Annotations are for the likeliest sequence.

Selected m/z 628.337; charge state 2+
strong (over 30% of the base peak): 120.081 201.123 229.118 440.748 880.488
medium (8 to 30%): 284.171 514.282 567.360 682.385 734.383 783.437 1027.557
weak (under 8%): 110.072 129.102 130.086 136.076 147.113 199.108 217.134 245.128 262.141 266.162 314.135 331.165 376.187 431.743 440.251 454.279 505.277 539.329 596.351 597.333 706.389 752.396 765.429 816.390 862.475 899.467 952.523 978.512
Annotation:
y8	880.488
Imm-F	120.081
b2	229.118
a2	201.123
y8²⁺	440.748
y9²⁺	514.282
y7	783.437
y9	1027.557
y6	682.385
y5	567.360
y2	284.171
y8-H2O	862.475
y4	454.279
y1	147.113
y8-H2O²⁺	431.743
y1-H2O	129.102
b3	376.187
y9-H2O²⁺	505.277
int. FP-CO	217.134
y2-H2O	266.162
int. PTD	314.135
Imm-H	110.072
y1-NH3	130.086
int. PT	199.108
y7-H2O	765.429
int. FP	245.128
Peptide candidates:
1. DLFPTDIGLHK: confident
PTMs: none
Chemical formula: C58H90N14O17
Intensity explained: 91%
Cleavages seen: 8 of 10
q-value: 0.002
Protein match: Protein-glutamine gamma-glutamyltransferase 2 (Tgm2, Q9WVJ6)
Specificity: one end was not made by the enzyme
Residues whose order the peaks leave open: D1-L2, G8-L9

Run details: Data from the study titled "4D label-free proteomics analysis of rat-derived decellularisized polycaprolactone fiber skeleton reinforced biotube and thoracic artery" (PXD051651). The sample was prepared from Rattus norvegicus. The study profiles the proteins in two decellularized rat-derived scaffolds to judge their capacity to induce vascular regeneration as vascular grafts. It compares a decellularized polycaprolactone fiber skeleton reinforced biotube with decellularized thoracic artery using label-free proteomics. Sample details: material: decellularized polycaprolactone fiber reinforced biotube. Proteolytic enzyme: trypsin. MS instrument: Orbitrap Fusion | fragmentation: HCD.